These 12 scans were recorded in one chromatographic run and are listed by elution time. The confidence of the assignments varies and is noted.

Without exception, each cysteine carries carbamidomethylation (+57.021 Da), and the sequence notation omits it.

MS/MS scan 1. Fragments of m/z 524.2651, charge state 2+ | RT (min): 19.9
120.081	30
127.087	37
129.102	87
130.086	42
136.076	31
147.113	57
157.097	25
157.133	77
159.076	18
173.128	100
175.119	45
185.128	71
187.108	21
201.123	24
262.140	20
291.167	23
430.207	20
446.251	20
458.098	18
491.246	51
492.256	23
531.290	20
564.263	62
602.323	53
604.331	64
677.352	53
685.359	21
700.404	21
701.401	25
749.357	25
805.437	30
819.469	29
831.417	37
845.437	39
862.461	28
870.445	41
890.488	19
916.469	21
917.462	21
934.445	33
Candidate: IGQM[Oxidation]AQIDR - strong, 90%
Residues the ladder does not order: G2-Q3, Q6-D8
Fragment matches:
120.081	30	?
127.087	37	?
129.102	87	?
130.086	42	?
136.076	31	?
147.113	57	?
157.097	25	?
157.133	77	?
159.076	18	?
173.128	100	?
175.119	45	y1
185.128	71	?
187.108	21	?
201.123	24	?
262.140	20	?
291.167	23	?
430.207	20	y7-18^2+
446.251	20	?
458.098	18	?
491.246	51	?
492.256	23	?
531.290	20	y4
564.263	62	?
602.323	53	y5
604.331	64	?
677.352	53	?
685.359	21	y6-64
700.404	21	?
701.401	25	?
749.357	25	y6
805.437	30	?
819.469	29	?
831.417	37	?
845.437	39	?
862.461	28	?
870.445	41	y8-64
890.488	19	?
916.469	21	?
917.462	21	?
934.445	33	y8

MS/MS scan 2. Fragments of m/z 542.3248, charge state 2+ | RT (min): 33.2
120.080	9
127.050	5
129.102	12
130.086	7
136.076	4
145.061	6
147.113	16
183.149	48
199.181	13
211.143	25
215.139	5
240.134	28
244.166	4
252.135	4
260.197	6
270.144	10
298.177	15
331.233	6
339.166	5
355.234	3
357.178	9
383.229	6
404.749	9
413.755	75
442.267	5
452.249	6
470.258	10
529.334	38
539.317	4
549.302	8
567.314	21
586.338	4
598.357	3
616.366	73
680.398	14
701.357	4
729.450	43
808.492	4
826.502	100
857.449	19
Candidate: GSLPLSPTAIK - very strong, 99%
Residues the ladder does not order: G1-S2, P7-T8
Fragment matches:
120.080	9	?
127.050	5	b2-18
129.102	12	y1-18
130.086	7	y1-17
136.076	4	?
145.061	6	b2
147.113	16	y1
183.149	48	internal LP-28
199.181	13	?
211.143	25	internal LP
215.139	5	?
240.134	28	b3-18
244.166	4	?
252.135	4	internal PTA-18
260.197	6	y2
270.144	10	internal PTA
298.177	15	internal SLP
331.233	6	y3
339.166	5	?
355.234	3	?
357.178	9	internal SPTA
383.229	6	internal PTAI
404.749	9	y8-18^2+
413.755	75	y8^2+
442.267	5	?
452.249	6	?
470.258	10	?
529.334	38	y5
539.317	4	?
549.302	8	?
567.314	21	internal PLSPTA
586.338	4	?
598.357	3	y6-18
616.366	73	y6
680.398	14	?
701.357	4	?
729.450	43	y7
808.492	4	y8-18
826.502	100	y8
857.449	19	?

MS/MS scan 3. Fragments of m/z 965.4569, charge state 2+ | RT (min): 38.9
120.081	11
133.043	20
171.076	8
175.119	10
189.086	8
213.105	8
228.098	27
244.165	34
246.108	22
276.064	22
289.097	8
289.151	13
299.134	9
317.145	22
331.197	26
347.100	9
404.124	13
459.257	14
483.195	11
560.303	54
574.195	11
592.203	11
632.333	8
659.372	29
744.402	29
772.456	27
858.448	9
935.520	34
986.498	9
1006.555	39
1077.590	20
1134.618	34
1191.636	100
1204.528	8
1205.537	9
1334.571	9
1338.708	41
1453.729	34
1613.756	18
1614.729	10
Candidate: AINGALECDGANPGTVNTR - weak, 60%
Fragment matches:
120.081	11	?
133.043	20	imm(C(cam))
171.076	8	?
175.119	10	y1
189.086	8	?
213.105	8	?
228.098	27	?
244.165	34	?
246.108	22	?
276.064	22	?
289.097	8	?
289.151	13	?
299.134	9	?
317.145	22	?
331.197	26	?
347.100	9	?
404.124	13	?
459.257	14	?
483.195	11	?
560.303	54	?
574.195	11	?
592.203	11	?
632.333	8	?
659.372	29	?
744.402	29	y7
772.456	27	?
858.448	9	y8
935.520	34	?
986.498	9	y10
1006.555	39	?
1077.590	20	?
1134.618	34	?
1191.636	100	?
1204.528	8	?
1205.537	9	?
1334.571	9	?
1338.708	41	?
1453.729	34	?
1613.756	18	y16-18
1614.729	10	y16-17

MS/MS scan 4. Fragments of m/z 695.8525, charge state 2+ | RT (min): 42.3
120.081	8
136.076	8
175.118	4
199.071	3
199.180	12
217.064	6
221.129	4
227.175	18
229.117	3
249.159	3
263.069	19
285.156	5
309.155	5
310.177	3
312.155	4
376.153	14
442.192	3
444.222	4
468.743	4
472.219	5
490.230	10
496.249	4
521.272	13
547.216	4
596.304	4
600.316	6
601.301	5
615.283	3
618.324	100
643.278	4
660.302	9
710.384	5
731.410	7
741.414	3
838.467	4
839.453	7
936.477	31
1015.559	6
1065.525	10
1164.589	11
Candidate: M[Oxidation]DLGNLIPPNYK - very strong, 99%
Residues the ladder does not order: M1-D2, G4-N5, P9-N10, Y11-K12
Fragment matches:
120.081	8	?
136.076	8	imm(Y)
175.118	4	?
199.071	3	b2-64
199.180	12	internal LI-28
217.064	6	?
221.129	4	?
227.175	18	internal LI
229.117	3	internal DL
249.159	3	?
263.069	19	b2
285.156	5	internal LGN
309.155	5	internal PPN
310.177	3	y2
312.155	4	b3-64
376.153	14	b3
442.192	3	?
444.222	4	?
468.743	4	?
472.219	5	internal PPNY
490.230	10	?
496.249	4	?
521.272	13	y4
547.216	4	b5
596.304	4	b6-64
600.316	6	?
601.301	5	y5-17
615.283	3	?
618.324	100	y5
643.278	4	b6-17
660.302	9	b6
710.384	5	?
731.410	7	y6
741.414	3	?
838.467	4	?
839.453	7	?
936.477	31	?
1015.559	6	y9
1065.525	10	?
1164.589	11	?

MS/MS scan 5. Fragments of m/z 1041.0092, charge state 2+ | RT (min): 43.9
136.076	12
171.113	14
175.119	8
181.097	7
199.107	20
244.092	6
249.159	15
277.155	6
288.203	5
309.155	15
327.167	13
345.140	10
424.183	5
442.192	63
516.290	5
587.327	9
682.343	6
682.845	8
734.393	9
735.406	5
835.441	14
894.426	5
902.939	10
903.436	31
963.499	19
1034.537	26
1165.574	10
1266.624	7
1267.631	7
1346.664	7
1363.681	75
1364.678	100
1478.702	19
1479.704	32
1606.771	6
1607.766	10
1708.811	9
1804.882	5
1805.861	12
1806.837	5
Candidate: LYPTQDPTMAQTFANNLR - very strong, 99%
Residues the ladder does not order: L1-Y2, P3-T4
Fragment matches:
136.076	12	imm(Y)
171.113	14	internal PT-28
175.119	8	y1
181.097	7	internal PT-18
199.107	20	internal PT
244.092	6	internal QD
249.159	15	a2
277.155	6	b2
288.203	5	y2
309.155	15	internal PTQ-18
327.167	13	internal PTQ
345.140	10	internal TQD
424.183	5	?
442.192	63	internal PTQD
516.290	5	y4
587.327	9	y5
682.343	6	y12^2+
682.845	8	y12^2+ iso1
734.393	9	y6
735.406	5	?
835.441	14	y7
894.426	5	y16-17^2+
902.939	10	y16^2+
903.436	31	?
963.499	19	y8
1034.537	26	y9
1165.574	10	y10
1266.624	7	y11
1267.631	7	y11 iso1
1346.664	7	?
1363.681	75	y12
1364.678	100	y12 iso1
1478.702	19	y13
1479.704	32	y13 iso1
1606.771	6	y14
1607.766	10	y14 iso1
1708.811	9	?
1804.882	5	?
1805.861	12	?
1806.837	5	?

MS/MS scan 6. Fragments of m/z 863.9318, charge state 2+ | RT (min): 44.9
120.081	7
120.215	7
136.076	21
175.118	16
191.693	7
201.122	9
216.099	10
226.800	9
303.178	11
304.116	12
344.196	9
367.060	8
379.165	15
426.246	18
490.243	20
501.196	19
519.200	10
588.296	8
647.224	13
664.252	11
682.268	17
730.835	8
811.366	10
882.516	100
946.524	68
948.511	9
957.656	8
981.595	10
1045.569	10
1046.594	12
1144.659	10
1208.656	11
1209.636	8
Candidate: SDTSQYVPFVLPAM[Oxidation]R - strong, 90%
Residues the ladder does not order: S1-T3, S4-Q5, P8-L11, P12-M14
Fragment matches:
120.081	7	imm(F)
120.215	7	?
136.076	21	imm(Y)
175.118	16	y1
191.693	7	?
201.122	9	?
216.099	10	internal SQ
226.800	9	?
303.178	11	?
304.116	12	b3
344.196	9	internal VPF
367.060	8	?
379.165	15	?
426.246	18	y4-64
490.243	20	y4
501.196	19	b5-18
519.200	10	b5
588.296	8	?
647.224	13	?
664.252	11	b6-18
682.268	17	b6
730.835	8	?
811.366	10	?
882.516	100	y8-64
946.524	68	y8
948.511	9	?
957.656	8	?
981.595	10	?
1045.569	10	y9
1046.594	12	?
1144.659	10	?
1208.656	11	y10
1209.636	8	?

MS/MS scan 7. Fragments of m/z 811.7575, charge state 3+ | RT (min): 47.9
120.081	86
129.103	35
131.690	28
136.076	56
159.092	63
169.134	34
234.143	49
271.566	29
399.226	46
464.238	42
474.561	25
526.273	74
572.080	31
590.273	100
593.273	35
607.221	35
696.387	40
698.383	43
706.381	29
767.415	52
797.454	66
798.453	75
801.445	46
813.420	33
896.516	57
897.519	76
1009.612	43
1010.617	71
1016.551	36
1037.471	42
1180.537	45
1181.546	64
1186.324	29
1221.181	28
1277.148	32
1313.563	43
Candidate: KVAAAADAVVLIMGSDQSIETESK - strong, 90%
Residues the ladder does not order: K1-A8, I12-M13, G14-I19, T21-E22, S23-K24
Fragment matches:
120.081	86	?
129.103	35	y1-18
131.690	28	?
136.076	56	?
159.092	63	?
169.134	34	?
234.143	49	y2
271.566	29	?
399.226	46	b9^2+
464.238	42	y4
474.561	25	?
526.273	74	?
572.080	31	?
590.273	100	?
593.273	35	y5
607.221	35	?
696.387	40	?
698.383	43	b8
706.381	29	?
767.415	52	?
797.454	66	b9
798.453	75	?
801.445	46	?
813.420	33	?
896.516	57	b10
897.519	76	?
1009.612	43	b11
1010.617	71	?
1016.551	36	?
1037.471	42	?
1180.537	45	y11
1181.546	64	y11 iso1
1186.324	29	?
1221.181	28	?
1277.148	32	?
1313.563	43	?

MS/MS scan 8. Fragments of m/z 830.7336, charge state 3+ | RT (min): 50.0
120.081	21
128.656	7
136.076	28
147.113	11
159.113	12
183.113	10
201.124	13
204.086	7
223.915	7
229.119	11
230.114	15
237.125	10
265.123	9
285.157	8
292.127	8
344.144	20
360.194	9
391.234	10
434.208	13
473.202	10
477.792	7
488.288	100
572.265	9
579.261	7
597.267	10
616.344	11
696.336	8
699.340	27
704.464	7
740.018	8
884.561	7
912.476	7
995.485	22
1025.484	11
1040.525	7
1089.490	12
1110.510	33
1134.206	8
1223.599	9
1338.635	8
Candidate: YTFNAVVTQQDLDDTYQPPFK - very strong, 99%
Residues the ladder does not order: Y1-A5, V7-Q10, D14-Y16, P19-F20
Fragment matches:
120.081	21	imm(F)
128.656	7	?
136.076	28	imm(Y)
147.113	11	y1
159.113	12	?
183.113	10	internal VT-18
201.124	13	internal VT
204.086	7	?
223.915	7	?
229.119	11	internal DL
230.114	15	internal TQ
237.125	10	a2
265.123	9	?
285.157	8	internal NAV
292.127	8	internal YQ
344.144	20	internal DLD
360.194	9	?
391.234	10	y3
434.208	13	?
473.202	10	internal TQQD
477.792	7	?
488.288	100	y4
572.265	9	?
579.261	7	b5-18
597.267	10	b5
616.344	11	y5
696.336	8	b6
699.340	27	?
704.464	7	?
740.018	8	?
884.561	7	?
912.476	7	?
995.485	22	y8
1025.484	11	?
1040.525	7	?
1089.490	12	?
1110.510	33	y9
1134.206	8	?
1223.599	9	y10
1338.635	8	y11

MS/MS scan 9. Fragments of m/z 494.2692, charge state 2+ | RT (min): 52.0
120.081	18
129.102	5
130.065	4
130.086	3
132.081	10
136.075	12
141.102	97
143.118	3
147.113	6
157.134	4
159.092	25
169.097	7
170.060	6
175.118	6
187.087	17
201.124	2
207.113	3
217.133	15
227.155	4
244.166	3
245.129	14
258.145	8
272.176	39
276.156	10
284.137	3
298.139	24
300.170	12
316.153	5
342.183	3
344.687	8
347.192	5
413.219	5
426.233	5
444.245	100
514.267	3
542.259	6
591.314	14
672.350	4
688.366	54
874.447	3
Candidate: IWPFPAEK - very strong, 99%
Residues the ladder does not order: none
Fragment matches:
120.081	18	imm(F)
129.102	5	y1-18
130.065	4	?
130.086	3	y1-17
132.081	10	?
136.075	12	?
141.102	97	internal PA-28
143.118	3	?
147.113	6	y1
157.134	4	?
159.092	25	imm(W)
169.097	7	internal PA
170.060	6	?
175.118	6	?
187.087	17	?
201.124	2	?
207.113	3	?
217.133	15	internal PF-28
227.155	4	?
244.166	3	?
245.129	14	internal PF
258.145	8	y2-18
272.176	39	a2
276.156	10	y2
284.137	3	internal WP
298.139	24	internal PAE
300.170	12	b2
316.153	5	?
342.183	3	internal PFP
344.687	8	y6^2+
347.192	5	y3
413.219	5	internal PFPA
426.233	5	y4-18
444.245	100	y4
514.267	3	?
542.259	6	internal PFPAE
591.314	14	y5
672.350	4	?
688.366	54	y6
874.447	3	y7

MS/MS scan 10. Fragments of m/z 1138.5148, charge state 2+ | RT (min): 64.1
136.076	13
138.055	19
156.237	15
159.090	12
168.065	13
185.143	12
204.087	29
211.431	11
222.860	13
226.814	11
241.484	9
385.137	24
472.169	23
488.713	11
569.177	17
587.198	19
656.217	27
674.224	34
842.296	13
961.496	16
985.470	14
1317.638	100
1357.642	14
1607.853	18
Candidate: [Gln->pyro-Glu]-QASDSDSWVPMQQSWGAVWK - strong, 90%
Residues the ladder does not order: Q1-D4, W8-V9, P10-Q12, Q13-K20
Fragment matches:
136.076	13	?
138.055	19	?
156.237	15	?
159.090	12	imm(W)
168.065	13	?
185.143	12	?
204.087	29	?
211.431	11	?
222.860	13	?
226.814	11	?
241.484	9	?
385.137	24	b4
472.169	23	b5
488.713	11	?
569.177	17	b6-18
587.198	19	b6
656.217	27	b7-18
674.224	34	b7
842.296	13	b8-18
961.496	16	y8
985.470	14	?
1317.638	100	y11
1357.642	14	?
1607.853	18	?

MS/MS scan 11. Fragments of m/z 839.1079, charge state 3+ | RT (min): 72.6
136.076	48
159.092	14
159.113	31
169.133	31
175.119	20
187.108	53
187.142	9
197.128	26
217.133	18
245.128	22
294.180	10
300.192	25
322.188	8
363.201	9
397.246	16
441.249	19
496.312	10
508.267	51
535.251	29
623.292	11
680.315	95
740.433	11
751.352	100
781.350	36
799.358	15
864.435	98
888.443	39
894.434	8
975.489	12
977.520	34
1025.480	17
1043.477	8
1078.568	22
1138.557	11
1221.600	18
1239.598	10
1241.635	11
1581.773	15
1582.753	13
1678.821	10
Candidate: SVIPVPFPPPAGDYTILAGDWFR - very strong, 99%
Residues the ladder does not order: S1-V2, P6-F7, P10-D13
Fragment matches:
136.076	48	imm(Y)
159.092	14	imm(W)
159.113	31	a2
169.133	31	internal PV-28
175.119	20	y1
187.108	53	b2
187.142	9	?
197.128	26	internal PV
217.133	18	internal PF-28
245.128	22	internal PF
294.180	10	internal PVP
300.192	25	b3
322.188	8	y2
363.201	9	internal PPPA
397.246	16	b4
441.249	19	internal PVPF
496.312	10	b5
508.267	51	y3
535.251	29	internal PPPAGD
623.292	11	y4
680.315	95	y5
740.433	11	b7
751.352	100	y6
781.350	36	?
799.358	15	?
864.435	98	y7
888.443	39	y16^2+
894.434	8	?
975.489	12	?
977.520	34	y8
1025.480	17	?
1043.477	8	?
1078.568	22	y9
1138.557	11	?
1221.600	18	?
1239.598	10	?
1241.635	11	y10
1581.773	15	y14
1582.753	13	?
1678.821	10	y15

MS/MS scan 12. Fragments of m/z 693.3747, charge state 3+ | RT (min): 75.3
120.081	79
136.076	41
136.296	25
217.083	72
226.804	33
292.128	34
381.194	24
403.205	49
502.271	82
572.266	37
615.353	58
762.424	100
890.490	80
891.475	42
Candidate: SEVQQYLGGIIQFLVNNR - strong, 90%
Residues the ladder does not order: S1-E2, V3-Q5, Y6-I11, N16-R18
Fragment matches:
120.081	79	imm(F)
136.076	41	imm(Y)
136.296	25	?
217.083	72	b2
226.804	33	?
292.128	34	internal QY
381.194	24	?
403.205	49	y3
502.271	82	y4
572.266	37	b5
615.353	58	y5
762.424	100	y6
890.490	80	y7
891.475	42	?

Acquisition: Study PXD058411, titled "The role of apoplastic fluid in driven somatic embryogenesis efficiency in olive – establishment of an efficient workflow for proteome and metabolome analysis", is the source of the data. The material is from Olea europaea subsp. europaea. Sample details: strain: cultivar Galega vulgar, embryogenic line; material: conditioned culture medium (secretome). Protease: trypsin. The measurements were made on Orbitrap Exploris 240.